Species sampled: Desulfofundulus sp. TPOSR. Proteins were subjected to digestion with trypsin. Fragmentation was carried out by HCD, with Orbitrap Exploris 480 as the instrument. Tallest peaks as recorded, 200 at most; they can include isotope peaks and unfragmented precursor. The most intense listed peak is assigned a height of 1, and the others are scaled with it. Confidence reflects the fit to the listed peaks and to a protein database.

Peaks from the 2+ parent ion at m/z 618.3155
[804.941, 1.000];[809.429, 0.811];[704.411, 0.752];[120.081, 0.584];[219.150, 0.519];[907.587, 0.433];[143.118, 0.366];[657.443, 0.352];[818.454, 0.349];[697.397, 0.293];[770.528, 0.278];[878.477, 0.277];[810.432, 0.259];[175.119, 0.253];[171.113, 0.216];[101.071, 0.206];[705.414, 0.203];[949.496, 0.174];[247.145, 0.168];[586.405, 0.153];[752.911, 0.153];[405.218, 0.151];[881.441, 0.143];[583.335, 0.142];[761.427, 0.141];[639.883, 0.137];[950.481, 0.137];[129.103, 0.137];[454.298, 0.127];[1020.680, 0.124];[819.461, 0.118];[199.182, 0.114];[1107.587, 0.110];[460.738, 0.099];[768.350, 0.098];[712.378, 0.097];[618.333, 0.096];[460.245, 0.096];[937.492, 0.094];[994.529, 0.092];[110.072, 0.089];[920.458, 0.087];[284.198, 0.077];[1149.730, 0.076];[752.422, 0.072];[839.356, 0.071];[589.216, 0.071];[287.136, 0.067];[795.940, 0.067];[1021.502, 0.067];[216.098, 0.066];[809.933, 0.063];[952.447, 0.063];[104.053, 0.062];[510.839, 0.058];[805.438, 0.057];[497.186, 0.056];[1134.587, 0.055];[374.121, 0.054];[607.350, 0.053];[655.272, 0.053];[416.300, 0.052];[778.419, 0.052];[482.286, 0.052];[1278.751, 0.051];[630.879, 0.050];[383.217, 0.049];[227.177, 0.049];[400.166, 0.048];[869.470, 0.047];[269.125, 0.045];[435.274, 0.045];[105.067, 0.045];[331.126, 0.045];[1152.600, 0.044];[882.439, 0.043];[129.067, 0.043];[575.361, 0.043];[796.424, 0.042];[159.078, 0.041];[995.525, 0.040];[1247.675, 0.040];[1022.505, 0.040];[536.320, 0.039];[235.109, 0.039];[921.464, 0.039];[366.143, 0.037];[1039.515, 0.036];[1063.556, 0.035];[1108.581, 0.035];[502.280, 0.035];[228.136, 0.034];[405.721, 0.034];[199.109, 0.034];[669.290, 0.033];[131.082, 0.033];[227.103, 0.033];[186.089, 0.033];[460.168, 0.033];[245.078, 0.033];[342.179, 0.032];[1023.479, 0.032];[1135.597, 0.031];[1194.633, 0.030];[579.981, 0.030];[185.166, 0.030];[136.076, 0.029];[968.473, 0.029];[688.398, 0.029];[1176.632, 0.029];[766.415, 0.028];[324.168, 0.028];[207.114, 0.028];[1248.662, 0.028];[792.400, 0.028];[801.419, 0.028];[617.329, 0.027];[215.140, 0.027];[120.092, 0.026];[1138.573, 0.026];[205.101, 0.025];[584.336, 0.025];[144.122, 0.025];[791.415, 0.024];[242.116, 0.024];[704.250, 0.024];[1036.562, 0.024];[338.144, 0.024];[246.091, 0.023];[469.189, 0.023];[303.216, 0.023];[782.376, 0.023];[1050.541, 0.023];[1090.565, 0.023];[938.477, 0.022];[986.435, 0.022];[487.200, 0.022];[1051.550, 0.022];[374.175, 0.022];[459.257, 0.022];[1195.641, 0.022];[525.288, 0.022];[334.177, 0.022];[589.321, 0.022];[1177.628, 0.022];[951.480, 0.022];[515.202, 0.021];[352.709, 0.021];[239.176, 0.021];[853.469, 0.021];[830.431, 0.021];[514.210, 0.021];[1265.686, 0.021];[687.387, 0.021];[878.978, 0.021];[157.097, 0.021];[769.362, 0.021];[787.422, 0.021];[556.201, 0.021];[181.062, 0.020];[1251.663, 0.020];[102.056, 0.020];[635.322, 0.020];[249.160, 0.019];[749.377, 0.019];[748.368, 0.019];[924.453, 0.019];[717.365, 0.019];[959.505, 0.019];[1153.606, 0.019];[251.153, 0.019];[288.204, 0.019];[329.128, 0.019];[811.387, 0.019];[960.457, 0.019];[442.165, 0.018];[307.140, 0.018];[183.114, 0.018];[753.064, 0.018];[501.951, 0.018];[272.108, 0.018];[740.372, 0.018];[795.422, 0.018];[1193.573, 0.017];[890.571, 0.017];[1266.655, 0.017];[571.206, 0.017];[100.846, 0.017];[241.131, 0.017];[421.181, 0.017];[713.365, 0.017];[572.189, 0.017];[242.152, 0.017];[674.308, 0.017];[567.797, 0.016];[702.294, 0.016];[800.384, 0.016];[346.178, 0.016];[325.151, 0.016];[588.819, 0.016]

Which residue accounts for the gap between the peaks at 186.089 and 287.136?
Observed 101.047, residue mass 101.048, matched to threonine (T).

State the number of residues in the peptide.
Residues: 12.

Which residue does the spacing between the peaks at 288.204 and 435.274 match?
A gap of 147.070 fits phenylalanine (F), residue mass 147.068.

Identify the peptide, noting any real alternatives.
GAGTMNPATFLR
Conf.: confident, 99%
Could also be: none found

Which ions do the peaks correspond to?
[(175.119, "y1 +R"), (288.204, "y2 +L"), (435.274, "y3 +F"), (536.320, "y4 +T"), (704.411, "y6 +PA"), (352.709, "y6 2+"), (818.454, "y7 +N"), (949.496, "y8 +M"), (1050.541, "y9 +T"), (129.067, "b2 +GA"), (186.089, "b3 +G"), (287.136, "b4 +T"), (687.387, "y6-NH3"), (801.419, "y7-NH3"), (269.125, "b4-H2O"), (400.166, "b5-H2O"), (514.210, "b6-H2O"), (101.071, "a2"), (104.053, "immonium M"), (120.081, "immonium F"), (705.414, "y6 isotope"), (819.461, "y7 isotope")]
Further peaks fit a co-eluting peptide: AVIITDSDHVILSAVQPETVAHR, 4+, precursor 618.59. Ions: b2 171.113, b3 284.198, y3 383.217, y4 482.286, y5 583.335, y6 712.378, y7 809.429, y8 937.492, y9 1036.562, b10 1051.550, y10 1107.587, y11 1194.633